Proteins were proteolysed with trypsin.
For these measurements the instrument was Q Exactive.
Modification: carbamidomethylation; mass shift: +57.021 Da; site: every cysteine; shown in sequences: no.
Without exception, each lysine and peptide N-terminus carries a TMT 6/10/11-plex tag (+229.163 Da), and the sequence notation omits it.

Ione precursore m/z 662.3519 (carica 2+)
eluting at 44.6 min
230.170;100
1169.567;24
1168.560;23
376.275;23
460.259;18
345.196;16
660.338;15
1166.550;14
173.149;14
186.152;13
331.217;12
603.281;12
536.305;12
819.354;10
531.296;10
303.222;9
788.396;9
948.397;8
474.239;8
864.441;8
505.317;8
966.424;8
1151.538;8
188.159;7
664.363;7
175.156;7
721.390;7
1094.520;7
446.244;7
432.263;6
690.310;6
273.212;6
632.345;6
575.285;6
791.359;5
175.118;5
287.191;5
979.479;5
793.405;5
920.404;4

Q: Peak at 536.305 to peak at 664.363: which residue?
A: Gap: 128.058 | Match: glutamine (Q) | Residue mass: 128.059

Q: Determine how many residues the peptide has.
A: 7 residues in total.

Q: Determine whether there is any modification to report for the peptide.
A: Nope.

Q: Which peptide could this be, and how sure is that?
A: TEAEQCK (confidence 99%)

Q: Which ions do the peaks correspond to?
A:
mz,ion
230.170,whole tag
303.222,a1+
331.217,b1+
376.275,y1+
432.263,a2+
460.259,b2+
531.296,b3+
536.305,y2+
632.345,a4+
660.338,b4+
664.363,y3+
788.396,b5+
793.405,y4+
864.441,y5+

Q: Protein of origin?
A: U5 small nuclear ribonucleoprotein 200 kDa helicase (SNRNP200, O75643), residues 764 to 770.

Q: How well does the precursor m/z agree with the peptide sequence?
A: Taking 662.3526 as the calculated m/z, the error equals -1.0 ppm.

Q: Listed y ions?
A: y1, y2, y3, y4 and y5.

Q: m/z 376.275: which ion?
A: The ion y1+ accounts for m/z 376.275: the last residue (K), charge 1+.